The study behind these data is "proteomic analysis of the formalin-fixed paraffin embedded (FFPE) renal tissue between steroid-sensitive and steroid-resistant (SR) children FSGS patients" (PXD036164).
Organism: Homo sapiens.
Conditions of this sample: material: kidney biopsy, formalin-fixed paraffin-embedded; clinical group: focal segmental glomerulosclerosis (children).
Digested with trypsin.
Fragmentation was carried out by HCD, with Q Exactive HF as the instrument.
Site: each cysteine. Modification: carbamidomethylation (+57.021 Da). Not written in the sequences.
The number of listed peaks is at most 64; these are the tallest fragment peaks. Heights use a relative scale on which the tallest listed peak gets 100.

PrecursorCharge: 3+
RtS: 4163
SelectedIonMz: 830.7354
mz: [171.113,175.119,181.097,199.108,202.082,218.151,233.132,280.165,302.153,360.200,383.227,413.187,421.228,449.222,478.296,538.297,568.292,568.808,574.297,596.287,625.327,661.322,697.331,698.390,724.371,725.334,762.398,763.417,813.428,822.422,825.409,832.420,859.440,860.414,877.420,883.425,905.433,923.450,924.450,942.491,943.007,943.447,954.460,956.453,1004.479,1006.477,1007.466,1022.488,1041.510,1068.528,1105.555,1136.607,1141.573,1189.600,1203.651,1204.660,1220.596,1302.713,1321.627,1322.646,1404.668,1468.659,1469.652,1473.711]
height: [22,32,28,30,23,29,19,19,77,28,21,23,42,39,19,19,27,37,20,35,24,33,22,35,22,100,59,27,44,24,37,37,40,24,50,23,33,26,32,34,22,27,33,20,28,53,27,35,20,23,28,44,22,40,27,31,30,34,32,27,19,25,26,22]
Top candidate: PGFFFEPTVFTDVEDHM(+15.99)FIAK
Match probability: 0.99
Molecular formula: C119H164N24O33S | Intensity explained: 44% | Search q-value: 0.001
Fragment annotation: 218.15 = y2, 478.30 = y4, 625.33 = y5, 762.40 = y6, 877.42 = y7, 1006.48 = y8, 1105.56 = y9, 1321.63 = y11, 1468.66 = y12, 883.43 = y15²⁺, 302.15 = b3, 449.22 = b4, 596.29 = b5, 725.33 = b6, 1022.49 = b9, 813.43 = y7-CH4SO, 860.41 = y7-NH3, 905.43 = b8-H2O, 1004.48 = b9-H2O, 421.23 = a4, 568.29 = a5, 661.32 = internal-PTVFTD, 1469.65 = y12 M+1